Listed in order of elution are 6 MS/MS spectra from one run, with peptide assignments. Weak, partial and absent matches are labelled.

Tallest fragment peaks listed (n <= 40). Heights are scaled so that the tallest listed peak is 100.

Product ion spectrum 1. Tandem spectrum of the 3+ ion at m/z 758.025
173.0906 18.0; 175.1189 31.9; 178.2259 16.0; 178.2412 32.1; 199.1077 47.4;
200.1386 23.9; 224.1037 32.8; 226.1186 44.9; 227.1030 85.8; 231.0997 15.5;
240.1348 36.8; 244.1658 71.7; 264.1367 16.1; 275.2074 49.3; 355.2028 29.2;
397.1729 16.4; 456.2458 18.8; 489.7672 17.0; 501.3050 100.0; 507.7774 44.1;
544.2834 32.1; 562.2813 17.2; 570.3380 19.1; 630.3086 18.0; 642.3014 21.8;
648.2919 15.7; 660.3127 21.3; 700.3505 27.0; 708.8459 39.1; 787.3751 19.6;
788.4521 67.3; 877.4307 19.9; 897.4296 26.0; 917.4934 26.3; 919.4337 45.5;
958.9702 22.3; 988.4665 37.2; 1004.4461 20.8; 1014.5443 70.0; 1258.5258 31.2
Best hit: ATS(ph)PPHLDGTSNPESTVPEKK
P(correct): 0.60
Next best: ATSPPHLDGTS(ph)NPESTVPEKK (confidence 0.20); ATSPPHLDGT(ph)SNPESTVPEKK (confidence 0.05)
Localization is not certain.
Peak identities, assuming the first:
173.0906 18.0 <b(2)>; 175.1189 31.9 <?>; 178.2259 16.0 <?>; 178.2412 32.1 <?>; 199.1077 47.4 <?>;
200.1386 23.9 <?>; 224.1037 32.8 <?>; 226.1186 44.9 <?>; 227.1030 85.8 <?>; 231.0997 15.5 <?>;
240.1348 36.8 <?>; 244.1658 71.7 <?>; 264.1367 16.1 <?>; 275.2074 49.3 <y(2)>; 355.2028 29.2 <?>;
397.1729 16.4 <?>; 456.2458 18.8 <?>; 489.7672 17.0 <?>; 501.3050 100.0 <y(4)>; 507.7774 44.1 <y(9)++>;
544.2834 32.1 <?>; 562.2813 17.2 <?>; 570.3380 19.1 <?>; 630.3086 18.0 <?>; 642.3014 21.8 <?>;
648.2919 15.7 <?>; 660.3127 21.3 <?>; 700.3505 27.0 <?>; 708.8459 39.1 <?>; 787.3751 19.6 <?>;
788.4521 67.3 <y(7)>; 877.4307 19.9 <?>; 897.4296 26.0 <?>; 917.4934 26.3 <y(8)>; 919.4337 45.5 <?>;
958.9702 22.3 <?>; 988.4665 37.2 <?>; 1004.4461 20.8 <?>; 1014.5443 70.0 <y(9)>; 1258.5258 31.2 <b(12)>

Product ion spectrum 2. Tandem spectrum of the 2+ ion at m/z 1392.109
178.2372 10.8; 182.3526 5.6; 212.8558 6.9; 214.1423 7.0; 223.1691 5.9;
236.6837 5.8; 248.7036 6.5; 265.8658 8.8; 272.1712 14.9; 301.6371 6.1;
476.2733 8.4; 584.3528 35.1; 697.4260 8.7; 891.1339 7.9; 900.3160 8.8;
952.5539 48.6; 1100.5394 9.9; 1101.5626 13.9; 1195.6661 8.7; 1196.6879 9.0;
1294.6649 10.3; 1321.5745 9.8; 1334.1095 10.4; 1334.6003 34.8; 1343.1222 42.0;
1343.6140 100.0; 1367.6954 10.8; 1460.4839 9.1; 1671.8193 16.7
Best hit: TQNSC(cam)MEES(ph)PTAGDKDGPTLPSKPR
P(correct): 0.25
Next best: TQNS(ph)C(cam)MEESPTAGDKDGPTLPSKPR (confidence 0.10); T(ph)QNSC(cam)MEESPTAGDKDGPTLPSKPR (confidence 0.10); TQNSC(cam)MEESPT(ph)AGDKDGPTLPSKPR (confidence 0.10)
Localization is not certain.
Peak identities, assuming the first:
178.2372 10.8 <?>; 182.3526 5.6 <?>; 212.8558 6.9 <?>; 214.1423 7.0 <?>; 223.1691 5.9 <?>;
236.6837 5.8 <?>; 248.7036 6.5 <?>; 265.8658 8.8 <?>; 272.1712 14.9 <y(2)>; 301.6371 6.1 <?>;
476.2733 8.4 <?>; 584.3528 35.1 <y(5)>; 697.4260 8.7 <y(6)>; 891.1339 7.9 <?>; 900.3160 8.8 <?>;
952.5539 48.6 <y(9)>; 1100.5394 9.9 <?>; 1101.5626 13.9 <?>; 1195.6661 8.7 <y(11)>; 1196.6879 9.0 <?>;
1294.6649 10.3 <?>; 1321.5745 9.8 <?>; 1334.1095 10.4 <?>; 1334.6003 34.8 <?>; 1343.1222 42.0 <precursor-H3PO4++>;
1343.6140 100.0 <precursor-H3PO4++ isotope>; 1367.6954 10.8 <?>; 1460.4839 9.1 <?>; 1671.8193 16.7 <?>

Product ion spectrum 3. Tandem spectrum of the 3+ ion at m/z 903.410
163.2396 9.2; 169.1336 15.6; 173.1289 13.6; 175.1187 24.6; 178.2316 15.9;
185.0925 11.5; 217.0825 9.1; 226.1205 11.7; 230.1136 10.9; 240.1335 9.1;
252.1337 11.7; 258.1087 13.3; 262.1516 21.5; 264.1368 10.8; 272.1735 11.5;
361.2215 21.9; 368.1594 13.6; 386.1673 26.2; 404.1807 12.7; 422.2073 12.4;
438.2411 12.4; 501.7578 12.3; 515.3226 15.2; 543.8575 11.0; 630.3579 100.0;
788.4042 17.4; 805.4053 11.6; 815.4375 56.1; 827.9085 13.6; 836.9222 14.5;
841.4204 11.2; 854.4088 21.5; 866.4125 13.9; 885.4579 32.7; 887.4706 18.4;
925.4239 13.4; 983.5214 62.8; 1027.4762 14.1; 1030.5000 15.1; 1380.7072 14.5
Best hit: SSGATPVSGPPPPSAS(ph)ST(ph)PAGQPTAVSR
P(correct): 0.15
Next best: SSGATPVSGPPPPS(ph)ASST(ph)PAGQPTAVSR (confidence 0.10); SSGATPVSGPPPPSASS(ph)T(ph)PAGQPTAVSR (confidence 0.10); SSGATPVSGPPPPSAS(ph)S(ph)TPAGQPTAVSR (confidence 0.10)
Localization is not certain.
Peak identities, assuming the first:
163.2396 9.2 <?>; 169.1336 15.6 <?>; 173.1289 13.6 <?>; 175.1187 24.6 <y(1)>; 178.2316 15.9 <?>;
185.0925 11.5 <PS internal>; 217.0825 9.1 <?>; 226.1205 11.7 <QP internal>; 230.1136 10.9 <GAT internal>; 240.1335 9.1 <?>;
252.1337 11.7 <GPP internal>; 258.1087 13.3 <?>; 262.1516 21.5 <y(2)>; 264.1368 10.8 <?>; 272.1735 11.5 <?>;
361.2215 21.9 <y(3)>; 368.1594 13.6 <?>; 386.1673 26.2 <b(5)-H2O>; 404.1807 12.7 <b(5)>; 422.2073 12.4 <?>;
438.2411 12.4 <?>; 501.7578 12.3 <?>; 515.3226 15.2 <?>; 543.8575 11.0 <?>; 630.3579 100.0 <y(6)>;
788.4042 17.4 <?>; 805.4053 11.6 <?>; 815.4375 56.1 <y(8)>; 827.9085 13.6 <?>; 836.9222 14.5 <?>;
841.4204 11.2 <b(10)>; 854.4088 21.5 <?>; 866.4125 13.9 <?>; 885.4579 32.7 <?>; 887.4706 18.4 <?>;
925.4239 13.4 <?>; 983.5214 62.8 <y(10)>; 1027.4762 14.1 <?>; 1030.5000 15.1 <?>; 1380.7072 14.5 <?>

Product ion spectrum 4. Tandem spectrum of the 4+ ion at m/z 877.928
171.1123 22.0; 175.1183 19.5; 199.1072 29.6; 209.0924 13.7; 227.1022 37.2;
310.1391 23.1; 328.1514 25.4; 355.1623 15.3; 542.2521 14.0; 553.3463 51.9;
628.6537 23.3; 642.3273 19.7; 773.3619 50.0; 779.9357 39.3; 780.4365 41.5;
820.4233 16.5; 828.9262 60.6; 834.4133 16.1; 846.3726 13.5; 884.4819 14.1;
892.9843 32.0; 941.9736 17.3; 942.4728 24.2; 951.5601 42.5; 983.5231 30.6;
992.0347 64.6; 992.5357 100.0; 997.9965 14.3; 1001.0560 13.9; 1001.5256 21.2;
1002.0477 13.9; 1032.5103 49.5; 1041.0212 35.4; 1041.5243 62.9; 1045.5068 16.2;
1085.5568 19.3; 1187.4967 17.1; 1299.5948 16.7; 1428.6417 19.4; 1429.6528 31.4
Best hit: KEQAGQMPETAAGEPTPEPPRTSS(ph)PTSLPPLAR
P(correct): 0.65
Next best: KEQAGQMPETAAGEPTPEPPRTS(ph)SPTSLPPLAR (confidence 0.15); KEQAGQMPETAAGEPTPEPPRT(ph)SSPTSLPPLAR (confidence 0.10)
Localization is not certain.
Peak identities, assuming the first:
171.1123 22.0 <PT-CO internal>; 175.1183 19.5 <y(1)>; 199.1072 29.6 <PT internal>; 209.0924 13.7 <PE-H2O internal>; 227.1022 37.2 <PE internal>;
310.1391 23.1 <PET-H2O internal>; 328.1514 25.4 <PET internal>; 355.1623 15.3 <AGEP internal>; 542.2521 14.0 <?>; 553.3463 51.9 <y(5)>;
628.6537 23.3 <?>; 642.3273 19.7 <b(6)>; 773.3619 50.0 <b(7)>; 779.9357 39.3 <y(15)-H3PO4++>; 780.4365 41.5 <y(15)-H3PO4++ isotope>;
820.4233 16.5 <y(15)-NH3++>; 828.9262 60.6 <y(15)++>; 834.4133 16.1 <?>; 846.3726 13.5 <?>; 884.4819 14.1 <?>;
892.9843 32.0 <y(17)-H3PO4++>; 941.9736 17.3 <y(17)++>; 942.4728 24.2 <y(17)++ isotope>; 951.5601 42.5 <y(9)>; 983.5231 30.6 <?>;
992.0347 64.6 <y(19)-H3PO4++>; 992.5357 100.0 <y(19)-H3PO4++ isotope>; 997.9965 14.3 <?>; 1001.0560 13.9 <?>; 1001.5256 21.2 <?>;
1002.0477 13.9 <?>; 1032.5103 49.5 <y(19)-NH3++>; 1041.0212 35.4 <y(19)++>; 1041.5243 62.9 <y(19)++ isotope>; 1045.5068 16.2 <?>;
1085.5568 19.3 <?>; 1187.4967 17.1 <?>; 1299.5948 16.7 <b(13)>; 1428.6417 19.4 <b(14)>; 1429.6528 31.4 <b(14) isotope>

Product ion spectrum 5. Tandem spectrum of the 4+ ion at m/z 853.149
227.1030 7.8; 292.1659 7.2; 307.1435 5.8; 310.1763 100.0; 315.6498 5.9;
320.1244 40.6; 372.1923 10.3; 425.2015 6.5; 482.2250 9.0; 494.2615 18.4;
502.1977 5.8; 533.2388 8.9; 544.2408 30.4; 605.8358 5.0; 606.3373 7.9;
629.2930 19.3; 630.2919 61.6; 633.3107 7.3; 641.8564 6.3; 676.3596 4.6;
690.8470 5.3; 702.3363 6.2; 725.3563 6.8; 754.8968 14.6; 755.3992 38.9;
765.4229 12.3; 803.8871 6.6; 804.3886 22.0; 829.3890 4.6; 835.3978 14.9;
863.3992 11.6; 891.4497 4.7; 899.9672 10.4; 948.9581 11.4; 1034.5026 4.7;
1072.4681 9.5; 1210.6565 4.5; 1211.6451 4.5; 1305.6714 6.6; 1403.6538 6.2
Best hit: RLS(ph)LTPDPEKGEPPALDPESQGGEAQPPEC(cam)K
P(correct): 0.55
Next best: RLSLT(ph)PDPEKGEPPALDPESQGGEAQPPEC(cam)K (confidence 0.35)
Localization is not certain.
Peak identities, assuming the first:
227.1030 7.8 <?>; 292.1659 7.2 <?>; 307.1435 5.8 <y(2)>; 310.1763 100.0 <?>; 315.6498 5.9 <y(5)++>;
320.1244 40.6 <?>; 372.1923 10.3 <?>; 425.2015 6.5 <?>; 482.2250 9.0 <?>; 494.2615 18.4 <PPALD internal>;
502.1977 5.8 <?>; 533.2388 8.9 <y(4)>; 544.2408 30.4 <?>; 605.8358 5.0 <?>; 606.3373 7.9 <?>;
629.2930 19.3 <b(11)-NH3++>; 630.2919 61.6 <y(5)>; 633.3107 7.3 <b(5)-H2O>; 641.8564 6.3 <?>; 676.3596 4.6 <?>;
690.8470 5.3 <?>; 702.3363 6.2 <b(12)++>; 725.3563 6.8 <?>; 754.8968 14.6 <?>; 755.3992 38.9 <?>;
765.4229 12.3 <b(7)-H3PO4>; 803.8871 6.6 <?>; 804.3886 22.0 <?>; 829.3890 4.6 <y(7)>; 835.3978 14.9 <?>;
863.3992 11.6 <b(7)>; 891.4497 4.7 <b(16)++>; 899.9672 10.4 <b(17)-H3PO4++>; 948.9581 11.4 <b(17)++>; 1034.5026 4.7 <?>;
1072.4681 9.5 <y(10)>; 1210.6565 4.5 <?>; 1211.6451 4.5 <?>; 1305.6714 6.6 <b(12)-H3PO4>; 1403.6538 6.2 <b(12)>

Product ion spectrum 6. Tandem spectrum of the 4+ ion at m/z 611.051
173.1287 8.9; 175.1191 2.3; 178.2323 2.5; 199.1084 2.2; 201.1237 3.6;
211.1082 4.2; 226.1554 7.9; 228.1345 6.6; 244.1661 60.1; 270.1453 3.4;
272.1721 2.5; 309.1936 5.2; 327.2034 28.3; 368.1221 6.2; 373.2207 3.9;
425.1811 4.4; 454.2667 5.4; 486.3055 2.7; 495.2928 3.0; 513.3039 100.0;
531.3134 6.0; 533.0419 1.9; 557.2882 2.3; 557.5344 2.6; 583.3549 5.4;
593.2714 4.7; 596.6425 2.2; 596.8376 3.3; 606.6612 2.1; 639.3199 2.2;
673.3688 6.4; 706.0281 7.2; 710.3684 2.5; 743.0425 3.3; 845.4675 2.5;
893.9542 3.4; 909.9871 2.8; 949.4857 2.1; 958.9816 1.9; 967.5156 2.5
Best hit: VQSLEGEKLS(ph)PKSDIS(ph)PLTPR
P(correct): 0.80
Next best: VQSLEGEKLS(ph)PKS(ph)DISPLTPR (confidence 0.05)
Localization is not certain.
Peak identities, assuming the first:
173.1287 8.9 <?>; 175.1191 2.3 <y(1)>; 178.2323 2.5 <?>; 199.1084 2.2 <?>; 201.1237 3.6 <?>;
211.1082 4.2 <b(2)-NH3>; 226.1554 7.9 <?>; 228.1345 6.6 <b(2)>; 244.1661 60.1 <?>; 270.1453 3.4 <?>;
272.1721 2.5 <y(2)>; 309.1936 5.2 <?>; 327.2034 28.3 <?>; 368.1221 6.2 <?>; 373.2207 3.9 <y(3)>;
425.1811 4.4 <?>; 454.2667 5.4 <?>; 486.3055 2.7 <y(4)>; 495.2928 3.0 <?>; 513.3039 100.0 <?>;
531.3134 6.0 <?>; 533.0419 1.9 <?>; 557.2882 2.3 <b(5)>; 557.5344 2.6 <?>; 583.3549 5.4 <y(5)>;
593.2714 4.7 <?>; 596.6425 2.2 <?>; 596.8376 3.3 <y(11)-H3PO4++>; 606.6612 2.1 <?>; 639.3199 2.2 <?>;
673.3688 6.4 <?>; 706.0281 7.2 <?>; 710.3684 2.5 <?>; 743.0425 3.3 <?>; 845.4675 2.5 <?>;
893.9542 3.4 <y(16)-H3PO4++>; 909.9871 2.8 <?>; 949.4857 2.1 <?>; 958.9816 1.9 <?>; 967.5156 2.5 <b(9)-NH3>

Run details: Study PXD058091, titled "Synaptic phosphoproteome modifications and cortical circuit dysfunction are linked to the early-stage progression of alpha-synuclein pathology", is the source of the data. The biological material was derived from Mus musculus. Mice were injected in the cortex or striatum with mouse alpha-synuclein preformed fibrils (PFFs) or monomeric alpha-synuclein as control to model early synucleinopathy. Phosphoproteomics of sensorimotor cortex homogenates 3 months post-injection compares PFF- versus monomer-injected animals for each injection site. Conditions of this sample: strain: C57; material: sensorimotor cortex homogenate; treatment: monomeric alpha-synuclein (control); time: 3 months post-injection; extract: phosphopeptide enrichment (PolyMAC). Cleavage enzyme: trypsin. Fragmentation was carried out by HCD, with Orbitrap Fusion Lumos as the instrument.